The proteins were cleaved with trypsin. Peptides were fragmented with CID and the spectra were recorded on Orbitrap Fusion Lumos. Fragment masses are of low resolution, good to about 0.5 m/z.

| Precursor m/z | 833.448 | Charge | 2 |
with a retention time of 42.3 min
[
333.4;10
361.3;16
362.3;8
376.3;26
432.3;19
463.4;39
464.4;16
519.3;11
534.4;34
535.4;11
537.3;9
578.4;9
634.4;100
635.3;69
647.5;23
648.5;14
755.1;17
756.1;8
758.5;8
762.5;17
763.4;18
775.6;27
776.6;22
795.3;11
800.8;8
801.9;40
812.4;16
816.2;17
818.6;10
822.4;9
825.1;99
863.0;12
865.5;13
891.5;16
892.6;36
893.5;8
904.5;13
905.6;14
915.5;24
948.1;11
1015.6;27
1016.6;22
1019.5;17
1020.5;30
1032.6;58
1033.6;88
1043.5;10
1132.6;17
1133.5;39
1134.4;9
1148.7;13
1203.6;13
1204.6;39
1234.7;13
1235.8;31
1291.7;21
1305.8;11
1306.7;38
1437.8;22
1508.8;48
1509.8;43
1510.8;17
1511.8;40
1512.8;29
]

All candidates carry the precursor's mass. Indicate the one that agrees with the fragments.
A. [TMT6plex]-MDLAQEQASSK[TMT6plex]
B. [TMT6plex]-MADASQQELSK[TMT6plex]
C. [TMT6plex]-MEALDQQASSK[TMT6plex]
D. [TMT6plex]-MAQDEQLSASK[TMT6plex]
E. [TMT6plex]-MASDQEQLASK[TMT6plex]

(E)

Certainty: 99%
Peak annotations: {"a1": 333.4, "b1": 361.3, "y1": 376.3, "b2": 432.3, "y2": 463.4, "y2 M+1": 464.4, "b3": 519.3, "y3": 534.4, "y3 M+1": 535.4, "b4": 634.4, "y4": 647.5, "y5-NH3": 758.5, "b5": 762.5, "y5": 775.6, "b6": 891.5, "y6": 904.5, "y7-NH3": 1015.6, "b7": 1019.5, "y7": 1032.6, "b8": 1132.6, "b9": 1203.6, "y9": 1234.7, "y10": 1305.8}